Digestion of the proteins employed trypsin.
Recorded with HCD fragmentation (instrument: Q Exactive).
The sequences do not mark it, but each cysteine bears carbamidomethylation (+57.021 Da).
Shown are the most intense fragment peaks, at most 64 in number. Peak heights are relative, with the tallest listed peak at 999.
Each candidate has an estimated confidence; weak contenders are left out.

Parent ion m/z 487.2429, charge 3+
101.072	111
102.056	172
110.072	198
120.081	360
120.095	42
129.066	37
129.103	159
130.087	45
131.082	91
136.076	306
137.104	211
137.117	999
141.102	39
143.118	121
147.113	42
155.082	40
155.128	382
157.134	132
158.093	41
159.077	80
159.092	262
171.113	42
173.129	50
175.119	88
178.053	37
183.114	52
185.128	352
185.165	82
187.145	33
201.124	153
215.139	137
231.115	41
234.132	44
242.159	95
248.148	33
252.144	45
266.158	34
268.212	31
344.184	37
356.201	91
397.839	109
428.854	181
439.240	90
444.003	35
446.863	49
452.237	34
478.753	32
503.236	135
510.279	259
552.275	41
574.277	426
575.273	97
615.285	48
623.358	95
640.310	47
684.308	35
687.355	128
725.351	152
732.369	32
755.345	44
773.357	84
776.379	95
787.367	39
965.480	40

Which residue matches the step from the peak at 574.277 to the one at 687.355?
A difference of 113.078 is observed; it matches leucine or isoleucine (L/I), residue mass 113.084.

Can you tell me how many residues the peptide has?
Length: 13 residues.

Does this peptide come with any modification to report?
Yes. Mods: a heavy SILAC label on K2, oxidation on M10 and a heavy SILAC label on K13.

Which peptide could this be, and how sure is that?
DK(+8)FTDSAIAM(ox)NSK(+8) - confident

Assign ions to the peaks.
155.128 = y1; 242.159 = y2; 356.201 = y3; 503.236 = y4; 574.277 = y5; 687.355 = y6; 344.184 = y6²⁺; 252.144 = b2; 615.285 = b5; 773.357 = b7; 137.117 = y1-H2O; 439.240 = y4-CH4SO; 510.279 = y5-CH4SO; 623.358 = y6-CH4SO; 234.132 = b2-H2O; 684.308 = b6-H2O; 755.345 = b7-H2O; 120.081 = F immonium

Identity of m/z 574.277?
m/z 574.277 is y5: the last 5 residues (AMNSK), charge 1+.

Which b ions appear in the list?
b2, b5 and b7.

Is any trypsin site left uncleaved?
Zero missed sites.